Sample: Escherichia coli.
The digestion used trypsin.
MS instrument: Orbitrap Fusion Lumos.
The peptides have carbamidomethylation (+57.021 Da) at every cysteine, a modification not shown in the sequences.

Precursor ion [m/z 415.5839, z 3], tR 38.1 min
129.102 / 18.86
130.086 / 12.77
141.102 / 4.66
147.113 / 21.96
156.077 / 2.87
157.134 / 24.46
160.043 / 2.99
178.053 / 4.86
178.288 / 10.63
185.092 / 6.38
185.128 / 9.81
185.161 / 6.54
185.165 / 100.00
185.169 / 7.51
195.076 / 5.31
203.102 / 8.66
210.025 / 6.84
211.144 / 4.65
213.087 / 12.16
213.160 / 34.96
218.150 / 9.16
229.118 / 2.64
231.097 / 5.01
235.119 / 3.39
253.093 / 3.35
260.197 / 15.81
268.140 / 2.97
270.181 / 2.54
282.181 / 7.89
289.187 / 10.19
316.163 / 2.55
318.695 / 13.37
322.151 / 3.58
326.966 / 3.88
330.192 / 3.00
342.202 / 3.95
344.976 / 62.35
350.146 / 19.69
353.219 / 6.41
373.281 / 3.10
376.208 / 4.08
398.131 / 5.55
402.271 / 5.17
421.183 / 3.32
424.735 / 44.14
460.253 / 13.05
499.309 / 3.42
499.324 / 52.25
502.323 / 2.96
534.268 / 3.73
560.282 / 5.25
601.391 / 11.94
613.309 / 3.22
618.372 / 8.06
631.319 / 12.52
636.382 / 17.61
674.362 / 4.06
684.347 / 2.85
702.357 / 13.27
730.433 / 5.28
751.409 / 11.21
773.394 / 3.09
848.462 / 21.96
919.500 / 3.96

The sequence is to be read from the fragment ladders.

Neutral precursor mass: 1243.730 Da, from m/z 415.5839 at charge 3+.

y series read C-terminus first; origin at water plus a proton (19.018):
y1 147.113: +128.095 = K
y2 218.150: +71.037 = A
y3 289.187: +71.037 = A
y4 402.271: +113.084 = L/I
y5 499.324: +97.053 = P
y6 636.382: +137.058 = H
y7 751.409: +115.027 = D
y8 848.462: +97.053 = P
y9 919.500: +71.038 = A
Taking the last y ion from MH+ leaves 325.24 = an open gap

The steps fix [325.24]APDHPLAAK, where a mass stands for residues that they leave open. Any L could be I.

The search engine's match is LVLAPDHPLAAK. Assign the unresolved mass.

The gap of 325.24 is LVL, calculated 325.237.
Total: 1243.729 Da calculated, 1243.730 Da from the precursor.

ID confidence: 0.99
Annotated peaks: 129.102 y1-18 | 130.086 y1-17 | 147.113 y1 | 157.134 int. LA-28 | 185.092 int. PD-28 | 185.128 int. LA | 185.165 a2 | 211.144 int. PL | 213.087 int. PD | 213.160 b2 | 218.150 y2 | 235.119 int. HP | 253.093 int. DH | 282.181 int. LAP | 289.187 y3 | 318.695 y6^2 | 350.146 int. PDH | 353.219 int. PLAA | 376.208 y7^2 | 402.271 y4 | 421.183 int. APDH | 424.735 y8^2 | 460.253 y9^2 | 499.324 y5 | 560.282 int. PDHPL | 631.319 int. PDHPLA | 636.382 y6 | 751.409 y7 | 848.462 y8 | 919.500 y9